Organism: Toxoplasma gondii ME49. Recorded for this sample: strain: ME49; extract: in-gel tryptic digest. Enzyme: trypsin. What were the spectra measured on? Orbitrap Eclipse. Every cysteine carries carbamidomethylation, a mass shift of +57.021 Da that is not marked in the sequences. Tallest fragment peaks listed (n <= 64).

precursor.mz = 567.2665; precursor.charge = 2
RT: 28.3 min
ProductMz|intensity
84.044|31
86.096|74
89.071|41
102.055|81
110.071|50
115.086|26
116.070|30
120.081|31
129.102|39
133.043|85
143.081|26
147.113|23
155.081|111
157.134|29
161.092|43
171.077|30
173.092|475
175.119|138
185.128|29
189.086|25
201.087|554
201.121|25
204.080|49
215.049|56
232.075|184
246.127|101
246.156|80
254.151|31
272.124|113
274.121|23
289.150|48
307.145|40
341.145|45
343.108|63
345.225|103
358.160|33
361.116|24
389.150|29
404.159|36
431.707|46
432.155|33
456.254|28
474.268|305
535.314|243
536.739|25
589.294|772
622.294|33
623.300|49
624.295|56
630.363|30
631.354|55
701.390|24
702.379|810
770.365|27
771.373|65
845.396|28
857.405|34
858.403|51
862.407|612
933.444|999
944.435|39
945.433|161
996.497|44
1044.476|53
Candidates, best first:
#1 AEACIDEVAR, 99%
PTMs: only the fixed ones
Molecular formula: C45H76N14O18S
Theoretical neutral mass: 1132.5183 Da
Precursor error: +0.2 ppm
Bonds covered: 8 of 9
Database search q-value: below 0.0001
Precursor neutral mass: 1132.518 Da
Peak annotations: imm(E-18) (84.044), imm(L/I) (86.096), imm(E) (102.055), imm(C(cam)) (133.043), a2 (173.092), y1 (175.119), b2 (201.087), internal-AC-28 (204.080), internal-AC (232.075), internal-CI-28 (246.127), y2 (246.156), b3 (272.124), internal-CI (274.121), internal-EAC-18 (343.108), y3 (345.225), internal-IDE (358.160), internal-EAC (361.116), internal-CID (389.150), a4 (404.159), y7(2+) (431.707), b4 (432.155), y4-18 (456.254), y4 (474.268), y5 (589.294), y6 (702.379), y7 (862.407), y8 (933.444), y9-18 (1044.476)